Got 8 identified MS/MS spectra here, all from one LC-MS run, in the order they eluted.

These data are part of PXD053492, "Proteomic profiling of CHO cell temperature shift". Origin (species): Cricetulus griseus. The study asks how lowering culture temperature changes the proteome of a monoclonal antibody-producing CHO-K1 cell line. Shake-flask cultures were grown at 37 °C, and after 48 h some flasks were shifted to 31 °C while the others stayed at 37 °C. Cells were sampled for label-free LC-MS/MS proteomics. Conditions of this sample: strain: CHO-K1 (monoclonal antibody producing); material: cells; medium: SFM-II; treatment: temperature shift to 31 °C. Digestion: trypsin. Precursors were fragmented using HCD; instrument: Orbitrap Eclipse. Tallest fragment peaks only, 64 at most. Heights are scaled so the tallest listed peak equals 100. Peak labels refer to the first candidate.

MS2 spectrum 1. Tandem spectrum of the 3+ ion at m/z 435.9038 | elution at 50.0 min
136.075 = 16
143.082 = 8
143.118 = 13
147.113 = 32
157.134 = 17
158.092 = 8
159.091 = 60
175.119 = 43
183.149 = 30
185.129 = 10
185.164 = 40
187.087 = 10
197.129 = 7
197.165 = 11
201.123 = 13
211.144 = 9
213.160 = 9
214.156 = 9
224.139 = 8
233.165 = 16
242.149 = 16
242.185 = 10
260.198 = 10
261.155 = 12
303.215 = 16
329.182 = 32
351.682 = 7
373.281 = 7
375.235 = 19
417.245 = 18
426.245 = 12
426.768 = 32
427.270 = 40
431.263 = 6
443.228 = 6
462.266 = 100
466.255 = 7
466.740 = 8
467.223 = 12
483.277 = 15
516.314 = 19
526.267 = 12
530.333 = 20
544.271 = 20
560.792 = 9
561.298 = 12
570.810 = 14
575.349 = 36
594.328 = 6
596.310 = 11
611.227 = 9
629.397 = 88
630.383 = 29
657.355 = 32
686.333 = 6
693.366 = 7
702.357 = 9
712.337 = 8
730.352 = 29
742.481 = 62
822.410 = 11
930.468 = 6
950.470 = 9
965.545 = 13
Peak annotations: y1-NH3+ 158.09, immonium W 159.09, y1+ 175.12, b3+ 329.18, y3+ 375.24, b5+ 443.23, y4+ 462.27, b6-H2O+ 526.27, b6+ 544.27, y5+ 575.35, a7+ 702.36, b7-H2O+ 712.34, b7+ 730.35, b9+ 930.47
Ranked matches:
1. KAEGGTWLSTVR picked at isotope +1 (firm)
Intensity explained: 32% | Neutral mass: 1304.690 Da (M+1 peak)

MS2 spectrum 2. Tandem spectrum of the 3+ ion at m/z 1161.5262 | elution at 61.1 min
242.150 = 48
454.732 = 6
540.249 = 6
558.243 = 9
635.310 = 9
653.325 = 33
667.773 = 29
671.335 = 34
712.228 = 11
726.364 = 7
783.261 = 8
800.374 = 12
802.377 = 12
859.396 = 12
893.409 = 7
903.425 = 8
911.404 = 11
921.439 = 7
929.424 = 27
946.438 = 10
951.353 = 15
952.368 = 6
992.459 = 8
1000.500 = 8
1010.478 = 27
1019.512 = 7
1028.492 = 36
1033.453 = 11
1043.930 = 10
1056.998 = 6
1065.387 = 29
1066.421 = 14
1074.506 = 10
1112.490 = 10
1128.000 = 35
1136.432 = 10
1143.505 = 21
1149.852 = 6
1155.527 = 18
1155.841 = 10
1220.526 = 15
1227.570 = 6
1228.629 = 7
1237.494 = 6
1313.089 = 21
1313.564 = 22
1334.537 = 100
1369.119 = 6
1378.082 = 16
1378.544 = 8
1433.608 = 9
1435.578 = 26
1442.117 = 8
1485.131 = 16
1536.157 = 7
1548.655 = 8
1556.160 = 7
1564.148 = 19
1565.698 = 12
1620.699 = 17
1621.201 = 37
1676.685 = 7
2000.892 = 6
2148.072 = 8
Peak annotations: b2+ 242.15, y13++ 667.77, y5+ 712.23, y6+ 783.26, b18++ 903.43, y8+ 951.35, y20++ 1043.93, y10+ 1065.39, b21++ 1074.51, y22++ 1128.00, y11+ 1136.43, p-NH3+++ 1155.53, y24++ 1220.53, b12+ 1227.57, y12+ 1237.49, y26++ 1313.09, y13+ 1334.54, y14+ 1435.58, y29++ 1485.13, y15+ 1548.66, y31++ 1564.15, b32-NH3++ 1565.70, y32++ 1620.70, y32++ isotope 1621.20, b21+ 2148.07
Ranked matches:
1. LQLGTSQEGQGQPASHGEQLTPTAGGPAAGC[Carbamidomethyl]C[Carbamidomethyl]C[Carbamidomethyl]R picked at isotope +1 (firm)
Intensity explained: 52% | Protein: calcium/calmodulin-dependent protein kinase (Camk1, G3GX92) | Taxon: Cricetulus griseus | Neutral mass: 3481.557 Da (M+1 peak)

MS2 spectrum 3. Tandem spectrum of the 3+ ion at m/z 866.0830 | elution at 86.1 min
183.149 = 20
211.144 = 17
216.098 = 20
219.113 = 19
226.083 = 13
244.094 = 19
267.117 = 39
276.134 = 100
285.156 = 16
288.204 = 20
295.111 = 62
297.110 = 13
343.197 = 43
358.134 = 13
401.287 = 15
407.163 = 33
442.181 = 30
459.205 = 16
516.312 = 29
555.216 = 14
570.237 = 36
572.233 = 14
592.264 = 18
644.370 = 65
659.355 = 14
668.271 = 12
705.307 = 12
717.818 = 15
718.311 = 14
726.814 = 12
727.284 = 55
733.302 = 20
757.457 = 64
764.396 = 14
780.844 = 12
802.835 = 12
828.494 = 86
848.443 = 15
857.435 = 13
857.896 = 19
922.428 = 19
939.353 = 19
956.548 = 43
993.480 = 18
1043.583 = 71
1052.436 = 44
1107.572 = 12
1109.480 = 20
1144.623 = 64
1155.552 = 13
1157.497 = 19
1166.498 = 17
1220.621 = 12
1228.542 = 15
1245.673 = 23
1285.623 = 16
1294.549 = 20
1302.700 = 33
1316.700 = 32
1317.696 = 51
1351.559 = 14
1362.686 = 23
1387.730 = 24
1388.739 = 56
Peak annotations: a2+ 216.10, b2-H2O+ 226.08, b2+ 244.09, y2+ 288.20, b3+ 358.13, y3+ 401.29, y4+ 516.31, y5+ 644.37, b14-H2O++ 717.82, b14-NH3++ 718.31, b14++ 726.81, b6+ 727.28, y6+ 757.46, y15-NH3++ 764.40, y7+ 828.49, b8+ 939.35, y8+ 956.55, y9+ 1043.58, b9+ 1052.44, b10+ 1109.48, y10+ 1144.62, b11+ 1166.50, y11+ 1245.67, b12+ 1294.55, y12+ 1302.70, b13+ 1351.56
Ranked matches:
1. NENMHTPDIGGQGTTSQAIQDIIR (firm)
Intensity explained: 47% | Protein: Isocitrate dehydrogenase [NAD] subunit, mitochondrial (Idh3g, A0A8C2LZK8) | Taxon: Cricetulus griseus | Neutral mass: 2595.227 Da | Termini: one end was not made by the enzyme

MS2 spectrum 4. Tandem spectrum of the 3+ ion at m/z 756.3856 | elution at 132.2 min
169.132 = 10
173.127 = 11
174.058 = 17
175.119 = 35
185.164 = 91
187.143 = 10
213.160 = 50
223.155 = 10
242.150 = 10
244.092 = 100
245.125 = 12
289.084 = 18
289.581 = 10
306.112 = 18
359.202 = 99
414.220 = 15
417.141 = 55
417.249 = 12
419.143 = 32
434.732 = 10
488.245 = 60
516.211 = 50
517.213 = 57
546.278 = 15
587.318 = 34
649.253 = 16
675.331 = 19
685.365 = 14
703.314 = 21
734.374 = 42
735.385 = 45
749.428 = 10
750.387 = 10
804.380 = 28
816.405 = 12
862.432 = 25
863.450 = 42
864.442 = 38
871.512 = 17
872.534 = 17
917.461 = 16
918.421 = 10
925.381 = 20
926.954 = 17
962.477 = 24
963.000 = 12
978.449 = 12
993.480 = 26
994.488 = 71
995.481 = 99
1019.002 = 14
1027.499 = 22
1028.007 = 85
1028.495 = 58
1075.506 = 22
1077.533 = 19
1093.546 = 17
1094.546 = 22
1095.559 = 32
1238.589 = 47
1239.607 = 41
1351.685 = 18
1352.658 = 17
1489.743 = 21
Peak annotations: y1+ 175.12, a2+ 185.16, b2+ 213.16, y3+ 417.25, y4+ 546.28, b10-H2O++ 587.32, y5+ 675.33, p-NH3+++ 750.39, y6+ 804.38, y7+ 917.46, y17-NH3++ 1019.00, y17++ 1027.50, y17++ isotope 1028.01, y10+ 1238.59, y11+ 1351.69
Ranked matches:
1. LVMASLYHIYSALEEEIER picked at isotope +1 (firm)
Intensity explained: 25% | Protein: Heme oxygenase (Hmox1, G3IAI6) | Taxon: Cricetulus griseus | Neutral mass: 2266.135 Da (M+1 peak)

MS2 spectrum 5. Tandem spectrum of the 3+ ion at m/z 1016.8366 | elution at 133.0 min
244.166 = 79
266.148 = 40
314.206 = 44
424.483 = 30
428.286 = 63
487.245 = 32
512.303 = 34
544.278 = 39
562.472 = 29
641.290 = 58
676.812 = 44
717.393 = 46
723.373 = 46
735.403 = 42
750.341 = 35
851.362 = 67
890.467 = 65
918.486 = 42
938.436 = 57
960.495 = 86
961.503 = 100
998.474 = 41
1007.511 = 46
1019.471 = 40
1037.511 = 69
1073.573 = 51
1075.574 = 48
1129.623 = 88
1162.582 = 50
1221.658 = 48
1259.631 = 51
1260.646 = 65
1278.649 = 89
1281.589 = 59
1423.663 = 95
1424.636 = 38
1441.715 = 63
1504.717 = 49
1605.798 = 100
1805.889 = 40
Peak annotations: y2+ 244.17, b12++ 641.29, b13++ 676.81, y6+ 717.39, b9+ 938.44, b10+ 1037.51, y11-H2O+ 1260.65, y11+ 1278.65, b12+ 1281.59, b14+ 1423.66, y12+ 1441.72
Ranked matches:
1. ADVIHACDIVEDAAIAYGYNNIQMTLPK (good)
Intensity explained: 33% | Protein: Phenylalanine--tRNA ligase beta subunit (Farsb, A0A9J7F7M2) | Taxon: Cricetulus griseus | Neutral mass: 3047.488 Da

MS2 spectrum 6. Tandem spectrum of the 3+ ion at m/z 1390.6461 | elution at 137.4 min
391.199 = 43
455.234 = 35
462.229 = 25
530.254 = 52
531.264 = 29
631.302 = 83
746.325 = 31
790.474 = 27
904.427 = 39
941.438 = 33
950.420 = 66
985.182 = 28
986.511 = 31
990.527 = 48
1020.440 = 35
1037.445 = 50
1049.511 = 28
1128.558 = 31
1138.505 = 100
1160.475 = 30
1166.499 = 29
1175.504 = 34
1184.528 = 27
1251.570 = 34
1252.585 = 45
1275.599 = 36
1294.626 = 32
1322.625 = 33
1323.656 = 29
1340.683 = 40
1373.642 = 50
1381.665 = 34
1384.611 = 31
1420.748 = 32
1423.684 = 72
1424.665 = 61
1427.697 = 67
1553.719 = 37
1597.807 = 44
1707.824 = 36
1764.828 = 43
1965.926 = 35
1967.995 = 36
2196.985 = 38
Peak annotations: b3+ 391.20, b4+ 462.23, y4+ 530.25, y5+ 631.30, y6+ 746.33, b8+ 904.43, y8+ 950.42, y9-NH3+ 1020.44, y9+ 1037.45, y10+ 1138.51, y11+ 1251.57, y12+ 1322.63, y13+ 1423.68, y19+ 1965.93
Ranked matches:
1. VYQAIEEADFFAIDGEFSGISDGPSVTALTSGFDTPEER picked at isotope +2 (good)
Intensity explained: 39% | Protein: Poly(A)-specific ribonuclease PARN (Parn, A0A9J7GF52) | Taxon: Cricetulus griseus | Neutral mass: 4168.916 Da (M+2 peak)

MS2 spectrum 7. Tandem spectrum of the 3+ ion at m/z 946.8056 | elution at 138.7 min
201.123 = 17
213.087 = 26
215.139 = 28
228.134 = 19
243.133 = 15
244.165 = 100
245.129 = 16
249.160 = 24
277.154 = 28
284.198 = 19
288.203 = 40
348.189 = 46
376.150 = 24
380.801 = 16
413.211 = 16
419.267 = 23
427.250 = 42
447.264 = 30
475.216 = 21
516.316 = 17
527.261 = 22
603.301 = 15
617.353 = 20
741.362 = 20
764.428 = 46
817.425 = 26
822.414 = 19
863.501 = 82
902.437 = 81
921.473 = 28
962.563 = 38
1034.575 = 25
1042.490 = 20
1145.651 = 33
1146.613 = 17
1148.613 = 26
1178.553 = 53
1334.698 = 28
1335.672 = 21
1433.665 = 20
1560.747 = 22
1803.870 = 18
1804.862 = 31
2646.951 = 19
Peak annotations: y2+ 288.20, internal FLS 348.19, b4+ 427.25, y4+ 516.32, y5+ 617.35, y6+ 764.43, y7+ 863.50, y8+ 962.56, y10+ 1148.61, y12+ 1334.70
Ranked matches:
1. LALEPDSPC[Carbamidomethyl]TFLSAGEDAVVFTIDLR picked at isotope +2 (good)
Intensity explained: 30% | Protein: DDB1 and CUL4 associated factor 8 (Dcaf8, G3H7Y3) | Taxon: Cricetulus griseus | Neutral mass: 2837.395 Da (M+2 peak)

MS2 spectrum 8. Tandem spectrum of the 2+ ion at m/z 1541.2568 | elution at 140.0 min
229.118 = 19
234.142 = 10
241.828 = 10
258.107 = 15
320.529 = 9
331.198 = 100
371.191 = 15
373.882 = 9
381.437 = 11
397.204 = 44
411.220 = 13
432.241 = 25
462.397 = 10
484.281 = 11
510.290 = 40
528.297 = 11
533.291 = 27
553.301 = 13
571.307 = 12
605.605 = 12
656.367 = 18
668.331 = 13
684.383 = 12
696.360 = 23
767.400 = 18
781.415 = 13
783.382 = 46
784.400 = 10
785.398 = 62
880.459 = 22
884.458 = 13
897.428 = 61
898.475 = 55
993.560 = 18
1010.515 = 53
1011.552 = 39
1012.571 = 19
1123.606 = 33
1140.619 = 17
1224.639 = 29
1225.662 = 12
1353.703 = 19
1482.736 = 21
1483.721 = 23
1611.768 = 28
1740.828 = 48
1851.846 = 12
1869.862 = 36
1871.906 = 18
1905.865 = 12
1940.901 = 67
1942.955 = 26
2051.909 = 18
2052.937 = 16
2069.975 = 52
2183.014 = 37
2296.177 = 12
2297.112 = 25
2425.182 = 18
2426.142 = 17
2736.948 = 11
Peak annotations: b2+ 229.12, y2+ 234.14, internal QE 258.11, y3+ 331.20, internal IQE 371.19, b4-H2O+ 397.20, y4+ 432.24, b5-H2O+ 510.29, b5+ 528.30, y5+ 533.29, b6+ 656.37, y6+ 696.36, b7-H2O+ 767.40, y7+ 783.38, b7+ 785.40, y8+ 897.43, b8+ 898.48, b9-H2O+ 993.56, y9+ 1010.52, y10+ 1123.61, b10+ 1140.62, y11+ 1224.64, y12+ 1353.70, y13+ 1482.74, y14+ 1611.77, y15+ 1740.83, y16-H2O+ 1851.85, y16+ 1869.86, y17+ 1940.90, y18-H2O+ 2051.91, y18-NH3+ 2052.94, y18+ 2069.98, y19+ 2183.01, y21+ 2425.18
Ranked matches:
1. DIVSIQELIEAEEEEETLLNSYTTPSK picked at isotope +1 (firm)
Intensity explained: 73% | Protein: DNA polymerase alpha subunit B (Pola2, G3IIW2) | Taxon: Cricetulus griseus | Neutral mass: 3080.499 Da (M+1 peak)